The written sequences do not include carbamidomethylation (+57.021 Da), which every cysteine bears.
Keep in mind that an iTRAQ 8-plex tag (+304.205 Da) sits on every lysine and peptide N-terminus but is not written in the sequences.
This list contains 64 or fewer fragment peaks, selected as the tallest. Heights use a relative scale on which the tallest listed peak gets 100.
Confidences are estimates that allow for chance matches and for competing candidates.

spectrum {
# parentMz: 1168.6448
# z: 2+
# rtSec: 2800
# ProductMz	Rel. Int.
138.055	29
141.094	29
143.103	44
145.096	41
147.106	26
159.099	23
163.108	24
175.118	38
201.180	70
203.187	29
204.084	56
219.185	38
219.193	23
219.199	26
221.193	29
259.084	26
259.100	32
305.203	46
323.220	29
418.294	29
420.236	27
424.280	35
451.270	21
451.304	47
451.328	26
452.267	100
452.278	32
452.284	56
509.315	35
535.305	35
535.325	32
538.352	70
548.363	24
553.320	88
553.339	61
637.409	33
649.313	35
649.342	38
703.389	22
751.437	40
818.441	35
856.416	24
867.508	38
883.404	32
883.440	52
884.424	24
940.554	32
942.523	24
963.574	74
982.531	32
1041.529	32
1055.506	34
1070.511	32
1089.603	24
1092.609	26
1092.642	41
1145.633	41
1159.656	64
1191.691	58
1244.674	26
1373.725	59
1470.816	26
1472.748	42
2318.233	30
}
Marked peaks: 538.352: y_2; 637.409: y_3; 867.508: y_5; 982.531: y_6; 1244.674: y_8; 1373.725: y_9; 452.284: b_1; 553.320: b_2; 751.437: b_4; 963.574: b_6; 1092.609: b_7; 1191.691: b_8; 535.325: b_2-H2O; 424.280: a_1; 1159.656: parent-H2O^2
Call: FTPTLVEVYDETVSK - high, 99%
Formula: C93[13C]14H170N22[15N]2O33
Calculated mass: 2335.2773 Da
Explained intensity: 30%
Backbone bonds with an ion: 10 of 14
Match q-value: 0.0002

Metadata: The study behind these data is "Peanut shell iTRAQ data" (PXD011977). The sample was prepared from Arachis hypogaea. Sample conditions: run type: fraction series; material: shell; extract: high-pH reversed-phase peptide fraction; itraq channels: mixed treatment conditions. Protease: trypsin. Tandem mass spectra were obtained on TripleTOF 5600.